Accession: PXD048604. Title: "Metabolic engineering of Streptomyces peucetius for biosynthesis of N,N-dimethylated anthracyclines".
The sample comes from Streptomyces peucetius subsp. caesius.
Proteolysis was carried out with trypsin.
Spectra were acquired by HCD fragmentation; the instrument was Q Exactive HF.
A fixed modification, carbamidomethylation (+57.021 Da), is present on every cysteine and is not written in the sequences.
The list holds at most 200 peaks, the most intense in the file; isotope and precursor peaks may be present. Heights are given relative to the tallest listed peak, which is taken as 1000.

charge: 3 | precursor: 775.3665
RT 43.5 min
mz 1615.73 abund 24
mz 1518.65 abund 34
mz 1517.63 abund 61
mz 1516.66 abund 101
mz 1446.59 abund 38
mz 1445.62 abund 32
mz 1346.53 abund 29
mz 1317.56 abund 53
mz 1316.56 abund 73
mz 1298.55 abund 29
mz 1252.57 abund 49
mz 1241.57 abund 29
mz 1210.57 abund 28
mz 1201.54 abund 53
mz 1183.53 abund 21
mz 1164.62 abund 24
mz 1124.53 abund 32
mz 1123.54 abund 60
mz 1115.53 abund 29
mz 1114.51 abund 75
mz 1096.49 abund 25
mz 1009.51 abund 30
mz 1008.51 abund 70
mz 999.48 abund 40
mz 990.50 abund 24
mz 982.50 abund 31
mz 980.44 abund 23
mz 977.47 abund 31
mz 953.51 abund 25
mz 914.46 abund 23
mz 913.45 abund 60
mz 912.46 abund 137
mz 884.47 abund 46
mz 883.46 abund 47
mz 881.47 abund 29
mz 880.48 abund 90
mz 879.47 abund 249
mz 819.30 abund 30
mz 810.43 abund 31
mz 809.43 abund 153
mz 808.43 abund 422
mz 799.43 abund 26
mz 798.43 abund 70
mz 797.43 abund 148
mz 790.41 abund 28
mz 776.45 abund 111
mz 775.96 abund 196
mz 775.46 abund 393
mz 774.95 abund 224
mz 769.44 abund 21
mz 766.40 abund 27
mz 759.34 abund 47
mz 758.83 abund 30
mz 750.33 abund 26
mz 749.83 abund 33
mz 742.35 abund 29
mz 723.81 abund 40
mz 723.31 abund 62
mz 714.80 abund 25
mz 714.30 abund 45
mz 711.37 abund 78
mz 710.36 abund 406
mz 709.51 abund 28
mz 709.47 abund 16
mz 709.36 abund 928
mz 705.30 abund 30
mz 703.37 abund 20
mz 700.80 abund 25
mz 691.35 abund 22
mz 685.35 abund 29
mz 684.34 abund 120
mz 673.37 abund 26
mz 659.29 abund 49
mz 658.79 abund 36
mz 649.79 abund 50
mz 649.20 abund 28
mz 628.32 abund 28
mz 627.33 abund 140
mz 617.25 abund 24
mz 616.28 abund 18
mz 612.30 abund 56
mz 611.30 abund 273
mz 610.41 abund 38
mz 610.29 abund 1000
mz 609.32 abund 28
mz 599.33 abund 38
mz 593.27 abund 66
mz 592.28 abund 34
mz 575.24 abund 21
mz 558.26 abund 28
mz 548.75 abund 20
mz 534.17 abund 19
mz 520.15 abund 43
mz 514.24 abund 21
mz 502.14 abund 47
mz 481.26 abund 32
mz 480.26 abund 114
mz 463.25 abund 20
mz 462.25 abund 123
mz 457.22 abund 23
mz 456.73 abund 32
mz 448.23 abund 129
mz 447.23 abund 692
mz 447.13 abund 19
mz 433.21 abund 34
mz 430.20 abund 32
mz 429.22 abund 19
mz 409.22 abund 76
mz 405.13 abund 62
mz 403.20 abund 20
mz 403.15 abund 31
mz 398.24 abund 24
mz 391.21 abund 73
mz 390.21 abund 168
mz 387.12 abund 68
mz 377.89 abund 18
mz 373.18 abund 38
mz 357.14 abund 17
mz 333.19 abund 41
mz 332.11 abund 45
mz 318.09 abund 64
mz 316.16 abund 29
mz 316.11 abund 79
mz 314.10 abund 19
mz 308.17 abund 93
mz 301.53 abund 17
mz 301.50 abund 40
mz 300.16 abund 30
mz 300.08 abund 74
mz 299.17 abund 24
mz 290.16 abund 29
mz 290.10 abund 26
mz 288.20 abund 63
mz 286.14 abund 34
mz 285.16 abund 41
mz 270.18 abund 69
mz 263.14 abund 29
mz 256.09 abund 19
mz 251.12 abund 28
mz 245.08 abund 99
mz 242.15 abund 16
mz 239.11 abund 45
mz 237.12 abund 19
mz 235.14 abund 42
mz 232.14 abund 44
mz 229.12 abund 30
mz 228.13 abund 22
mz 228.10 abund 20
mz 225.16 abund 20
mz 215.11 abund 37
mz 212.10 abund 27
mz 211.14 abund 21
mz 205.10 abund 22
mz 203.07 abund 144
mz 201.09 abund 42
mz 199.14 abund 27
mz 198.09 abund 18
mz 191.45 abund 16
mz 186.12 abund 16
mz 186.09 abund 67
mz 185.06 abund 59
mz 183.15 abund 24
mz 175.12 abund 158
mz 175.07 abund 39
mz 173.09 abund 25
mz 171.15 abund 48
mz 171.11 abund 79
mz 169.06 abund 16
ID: AVHTAFGLDSDSDEAVVYGGTGR (prob. 0.99)
Mods: none
Calculated monoisotopic mass: 2323.0717 Da
Precursor error: +2.6 ppm
Matched intensity: 76%
Bond coverage: 21 of 22
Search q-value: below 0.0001
Measured neutral mass: 2323.078 Da
Stretches of unproven order: A1-V2
Marked peaks:
171.11	b2
171.15	int(VV-CO)
173.09	int(TA)
175.07	int(DS-CO)
175.12	y1
185.06	int(DS-H2O)
199.14	int(VV)
201.09	int(EA)
203.07	int(DS)
205.10	int(FG)
215.11	y2-NH3
229.12	int(LD)
232.14	y2
235.14	int(VY-CO)
239.11	int(HT)
245.08	int(DE)
263.14	int(VY)
270.18	int(AVV)
286.14	int(GLD)
290.10	int(SDS)
290.16	b3-H2O
300.08	int(DSD-H2O)
300.16	int(EAV)
308.17	b3
314.10	int(SDE-H2O)
316.11	int(DEA)
316.16	y3-NH3
318.09	int(DSD)
332.11	int(SDE)
333.19	y3
373.18	y4-NH3
390.21	y4
391.21	b4-H2O
403.15	int(SDEA)
405.13	int(DSDS)
409.22	b4
429.22	y5-H2O
430.20	y5-NH3
433.21	int(FGLD)
447.23	y5
448.23	y5 13C
456.73	b9++
457.22	int(HTAF)
462.25	b5-H2O
463.25	b5-H2O 13C
480.26	b5
481.26	b5 13C
548.75	b11-H2O++
592.28	y6-H2O
593.27	y6-NH3
599.33	a6
609.32	b6-H2O
610.29	y6
611.30	y6 13C
612.30	y6 13C2
627.33	b6
649.79	b13-H2O++
658.79	b13++
659.29	b13++ 13C
684.34	b7
685.35	b7 13C
691.35	y7-H2O
709.36	y7
710.36	y7 13C
711.37	y7 13C2
714.30	b14-H2O++
714.80	b14-H2O++ 13C
723.31	b14++
723.81	b14++ 13C
749.83	b15-H2O++
750.33	b15-H2O++ 13C
758.83	b15++
769.44	a8
790.41	y8-H2O
797.43	b8
798.43	b8 13C
799.43	b8 13C2
808.43	y8
809.43	y8 13C
810.43	y8 13C2
879.47	y9
884.47	a9
912.46	b9
990.50	y10-H2O
999.48	b10
1008.51	y10
1009.51	y10 13C
1096.49	b11-H2O
1114.51	b11
1123.54	y11
1183.53	b12-H2O
1201.54	b12
1210.57	y12
1298.55	b13-H2O
1316.56	b13
1317.56	b13 13C
1445.62	b14
1516.66	b15
1615.73	b16